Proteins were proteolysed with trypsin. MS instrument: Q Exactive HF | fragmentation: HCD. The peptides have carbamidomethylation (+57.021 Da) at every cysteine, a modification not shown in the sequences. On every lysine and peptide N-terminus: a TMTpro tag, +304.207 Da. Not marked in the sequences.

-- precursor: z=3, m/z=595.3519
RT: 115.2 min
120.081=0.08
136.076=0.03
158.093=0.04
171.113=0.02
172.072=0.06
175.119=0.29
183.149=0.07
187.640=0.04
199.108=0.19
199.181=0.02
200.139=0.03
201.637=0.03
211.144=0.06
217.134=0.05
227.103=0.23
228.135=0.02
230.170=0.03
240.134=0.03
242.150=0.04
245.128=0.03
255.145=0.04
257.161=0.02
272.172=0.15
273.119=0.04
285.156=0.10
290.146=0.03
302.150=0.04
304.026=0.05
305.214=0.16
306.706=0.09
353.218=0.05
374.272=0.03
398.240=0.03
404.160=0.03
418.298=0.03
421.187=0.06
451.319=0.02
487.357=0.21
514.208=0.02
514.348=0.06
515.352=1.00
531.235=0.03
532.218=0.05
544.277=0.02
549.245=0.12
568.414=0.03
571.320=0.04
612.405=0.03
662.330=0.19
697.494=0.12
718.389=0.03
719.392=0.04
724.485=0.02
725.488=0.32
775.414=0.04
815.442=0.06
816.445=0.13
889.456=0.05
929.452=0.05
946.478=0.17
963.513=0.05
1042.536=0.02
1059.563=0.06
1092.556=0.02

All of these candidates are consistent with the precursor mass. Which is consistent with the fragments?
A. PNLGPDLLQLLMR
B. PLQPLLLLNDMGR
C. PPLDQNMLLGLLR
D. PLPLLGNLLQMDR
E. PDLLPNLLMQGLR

The answer is D.

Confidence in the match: very strong, 99%
Fragment assignments:
  515.352 b_2
  725.488 b_4
  175.119 y_1
  487.357 a_2
  662.330 y_5
  946.478 y_8
  305.214 tag ion
  697.494 a_4
  549.245 y_4
  285.156 internal LGN
  183.149 internal LP-CO
  172.072 internal GN
  1059.563 y_9
  211.144 internal LP
  421.187 y_3
  929.452 y_8-NH3
  532.218 y_4-NH3
  889.456 y_7
  158.093 y_1-NH3
  242.150 internal LQ
  273.119 y_2-NH3
  775.414 y_6
  290.146 y_2
  404.160 y_3-NH3
  374.272 a_1
  612.405 b_3
  200.139 internal NL-CO
  398.240 internal LLGN
  531.235 y_4-H2O
  1042.536 y_9-NH3
  171.113 internal LG
  228.135 internal NL